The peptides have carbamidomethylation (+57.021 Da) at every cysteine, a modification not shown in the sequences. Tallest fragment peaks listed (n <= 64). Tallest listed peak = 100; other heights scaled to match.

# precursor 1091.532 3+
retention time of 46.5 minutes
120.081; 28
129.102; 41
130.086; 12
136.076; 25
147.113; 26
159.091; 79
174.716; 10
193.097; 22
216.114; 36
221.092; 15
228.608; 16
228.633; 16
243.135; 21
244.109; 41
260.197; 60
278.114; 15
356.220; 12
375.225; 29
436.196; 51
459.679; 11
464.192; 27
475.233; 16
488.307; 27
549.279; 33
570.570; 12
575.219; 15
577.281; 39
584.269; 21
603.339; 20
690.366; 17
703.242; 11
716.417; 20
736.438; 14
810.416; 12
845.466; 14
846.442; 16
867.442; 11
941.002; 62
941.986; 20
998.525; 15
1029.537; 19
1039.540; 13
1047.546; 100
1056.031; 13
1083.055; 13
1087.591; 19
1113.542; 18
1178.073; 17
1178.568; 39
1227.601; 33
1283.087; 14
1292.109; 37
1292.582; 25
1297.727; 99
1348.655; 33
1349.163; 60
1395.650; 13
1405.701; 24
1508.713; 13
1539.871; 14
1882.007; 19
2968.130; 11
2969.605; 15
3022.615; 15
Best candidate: GYGWLLEVEDDDPEDNKPLLEELDIDLK - high
Mods: none
Formula: C146H222N32O53
Theoretical neutral mass: 3271.5660 Da
Bond coverage: 21 of 27
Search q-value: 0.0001
Source protein: Protein YIPF4 (YIPF4, Q9BSR8)
Species: Homo sapiens
Measured neutral mass: 3271.574 Da
Annotation: 129.102 [y1-H2O], 130.086 [y1-NH3], 136.076 [Imm-Y], 147.113 [y1], 159.091 [Imm-W], 193.097 [a2], 216.114 [GW-CO internal], 221.092 [b2], 243.135 [LE internal], 244.109 [GW internal], 260.197 [y2], 278.114 [b3], 356.220 [LLE internal], 375.225 [y3], 436.196 [a4], 464.192 [b4], 488.307 [y4], 577.281 [b5], 584.269 [PEDNK internal], 603.339 [y5], 690.366 [b6], 716.417 [y6], 845.466 [y7], 941.002 [y16++], 998.525 [y17++], 1056.031 [y18++], 1087.591 [y9], 1113.542 [y19++], 1178.073 [y20++], 1178.568 [y20++ isotope], 1227.601 [y21++], 1292.109 [y22++], 1297.727 [y11], 1348.655 [y23++], 1349.163 [y23++ isotope], 1539.871 [y13]

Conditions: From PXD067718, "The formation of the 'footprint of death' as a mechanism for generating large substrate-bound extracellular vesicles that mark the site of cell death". This one is from Homo sapiens. Sample conditions: strain: A431; treatment: BH3-mimetic cocktail (ABT-737 plus S63845); dose: 2.5 µM ABT-737, 0.5 µM S63845. The protease here was trypsin. Instrument: Orbitrap Eclipse, HCD.